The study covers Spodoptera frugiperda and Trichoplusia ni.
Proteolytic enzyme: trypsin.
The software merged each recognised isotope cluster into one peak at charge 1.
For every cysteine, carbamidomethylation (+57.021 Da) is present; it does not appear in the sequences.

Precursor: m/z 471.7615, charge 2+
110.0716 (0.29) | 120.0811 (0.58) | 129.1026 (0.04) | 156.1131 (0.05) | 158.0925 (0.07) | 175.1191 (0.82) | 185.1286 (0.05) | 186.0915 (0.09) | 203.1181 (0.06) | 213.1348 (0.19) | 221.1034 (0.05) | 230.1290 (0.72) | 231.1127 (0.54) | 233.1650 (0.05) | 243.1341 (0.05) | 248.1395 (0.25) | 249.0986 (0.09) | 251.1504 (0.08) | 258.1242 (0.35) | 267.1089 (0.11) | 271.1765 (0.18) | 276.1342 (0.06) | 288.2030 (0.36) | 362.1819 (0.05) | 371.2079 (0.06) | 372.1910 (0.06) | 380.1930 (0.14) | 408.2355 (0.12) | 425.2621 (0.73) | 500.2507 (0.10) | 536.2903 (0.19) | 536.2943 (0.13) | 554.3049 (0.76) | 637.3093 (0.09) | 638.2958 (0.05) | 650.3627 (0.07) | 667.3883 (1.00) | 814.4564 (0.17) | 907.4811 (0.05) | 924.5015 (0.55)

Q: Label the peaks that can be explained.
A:
y1 175.1191
y2 288.2030
y3 425.2621
y4 554.3049
y5 667.3883
y6 814.4564
b2 276.1342
y1-NH3 158.0925
y2-NH3 271.1765
y3-NH3 408.2355
y4-H2O 536.2943
y5-NH3 650.3627
b2-H2O 258.1242
b3-H2O 371.2079
b3-NH3 372.1910
b4-H2O 500.2507
b5-H2O 637.3093
b5-NH3 638.2958
a2 248.1395
internal LE 243.1341
internal EH-H2O 249.0986
internal HL 251.1504
internal EH 267.1089
internal LEH-H2O 362.1819
internal LEH 380.1930
imm H 110.0716
imm F 120.0811

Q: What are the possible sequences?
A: QFLEHLR, probability 0.99

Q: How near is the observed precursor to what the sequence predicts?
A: Calc. m/z 471.7614, error +0.2 ppm.

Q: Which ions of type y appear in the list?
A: y1, y2, y3, y4, y5 and y6.

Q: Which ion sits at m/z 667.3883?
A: The signal at m/z 667.3883 corresponds to y5, namely the last 5 residues (LEHLR), charge 1+.